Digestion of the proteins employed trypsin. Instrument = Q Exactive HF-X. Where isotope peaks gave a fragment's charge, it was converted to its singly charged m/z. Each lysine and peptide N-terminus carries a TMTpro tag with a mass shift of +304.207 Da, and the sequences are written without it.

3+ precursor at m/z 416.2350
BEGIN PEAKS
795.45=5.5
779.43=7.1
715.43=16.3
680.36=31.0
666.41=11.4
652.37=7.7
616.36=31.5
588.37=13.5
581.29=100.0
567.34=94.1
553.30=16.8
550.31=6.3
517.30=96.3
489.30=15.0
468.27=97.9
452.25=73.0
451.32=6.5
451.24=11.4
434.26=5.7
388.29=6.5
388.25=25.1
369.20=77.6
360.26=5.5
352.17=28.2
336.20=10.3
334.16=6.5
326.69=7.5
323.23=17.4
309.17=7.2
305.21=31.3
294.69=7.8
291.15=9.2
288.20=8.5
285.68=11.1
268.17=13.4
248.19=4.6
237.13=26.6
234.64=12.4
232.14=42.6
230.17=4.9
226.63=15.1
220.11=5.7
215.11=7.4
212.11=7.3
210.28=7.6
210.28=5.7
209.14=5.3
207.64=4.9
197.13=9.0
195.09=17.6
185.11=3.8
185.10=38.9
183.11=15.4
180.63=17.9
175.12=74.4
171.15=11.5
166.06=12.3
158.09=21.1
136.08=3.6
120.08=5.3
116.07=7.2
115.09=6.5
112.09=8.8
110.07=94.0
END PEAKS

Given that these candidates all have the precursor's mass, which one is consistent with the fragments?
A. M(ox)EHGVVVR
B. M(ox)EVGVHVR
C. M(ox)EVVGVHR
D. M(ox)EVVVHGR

Option D: M(ox)EVVVHGR. Matched fragment ions of the b and y series: 5 for A, 7 for B, 10 for C and 13 for D.

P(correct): 99%
Matched peaks:
imm H 110.07
imm R-NH3 112.09
y1-NH3 158.09
y1 175.12
y3 2+ 185.10
int(HG) 195.09
int(VH-CO) 209.14
y2-NH3 215.11
y2 232.14
y4 2+ 234.64
int(VH) 237.13
cleaved tag 305.21
int(VVH) 336.20
y3-NH3 352.17
y3 369.20
y4-NH3 451.24
b1 452.25
y4 468.27
b2-CH4SO 517.30
y5-NH3 550.31
a2 553.30
y5 567.34
b2 581.29
b3-CH4SO 616.36
a3 652.37
y6 666.41
b3 680.36
b4-CH4SO 715.43
b4 779.43
y7 795.45